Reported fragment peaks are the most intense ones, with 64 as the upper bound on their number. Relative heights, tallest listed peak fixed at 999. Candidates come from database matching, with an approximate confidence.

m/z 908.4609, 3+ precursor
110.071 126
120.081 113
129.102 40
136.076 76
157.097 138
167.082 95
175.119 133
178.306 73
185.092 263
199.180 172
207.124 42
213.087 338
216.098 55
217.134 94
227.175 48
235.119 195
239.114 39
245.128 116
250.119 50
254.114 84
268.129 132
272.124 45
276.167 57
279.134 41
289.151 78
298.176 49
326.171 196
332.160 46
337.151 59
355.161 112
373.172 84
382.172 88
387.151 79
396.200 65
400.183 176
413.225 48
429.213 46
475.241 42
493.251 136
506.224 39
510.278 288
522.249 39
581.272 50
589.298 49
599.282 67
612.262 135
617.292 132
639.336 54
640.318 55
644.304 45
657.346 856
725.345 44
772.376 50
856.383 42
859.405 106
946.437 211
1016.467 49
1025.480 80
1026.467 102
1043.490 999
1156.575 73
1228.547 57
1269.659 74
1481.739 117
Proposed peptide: LLPSTSPFPSSQPDLIPSSDFPHTR (confident)
PTMs: none
Formula: C123H187N31O39
Mass error: +0.2 ppm
Taxon: Scylla paramamosain
Measured neutral mass: 2722.361 Da
Residues whose order the peaks leave open: P3-Q12, P13-D14
Peak assignments:
- immonium H, 110.071
- immonium F, 120.081
- internal-PS-CO, 157.097
- internal-PS-H2O, 167.082
- y1, 175.119
- internal-PS, 185.092
- a2, 199.180
- internal-PH-CO, 207.124
- internal-PD, 213.087
- internal-SQ, 216.098
- internal-PF-CO, 217.134
- b2, 227.175
- internal-PH, 235.119
- internal-HT, 239.114
- internal-PF, 245.128
- internal-PSS-H2O, 254.114
- internal-PSS, 272.124
- y2, 276.167
- internal-LPS, 298.176
- internal-PDL, 326.171
- internal-SPF, 332.160
- internal-PSTS, 373.172
- internal-PSSD, 387.151
- y3-NH3, 396.200
- internal-PSSQ, 400.183
- y3, 413.225
- internal-SPFP, 429.213
- y4-NH3, 493.251
- y4, 510.278
- y9^2, 522.249
- internal-PSSQPD, 612.262
- internal-PSTSPF, 617.292
- y5-H2O, 639.336
- y5-NH3, 640.318
- internal-PFPSSQ, 644.304
- y5, 657.346
- y6, 772.376
- y7, 859.405
- y8, 946.437
- y9-H2O, 1025.480
- y9-NH3, 1026.467
- y9, 1043.490
- y10, 1156.575
- y11, 1269.659
- y13, 1481.739

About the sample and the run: The sample analysed here came from Scylla paramamosain. The peptides result from digestion with trypsin. Setup: Orbitrap Fusion Lumos, HCD.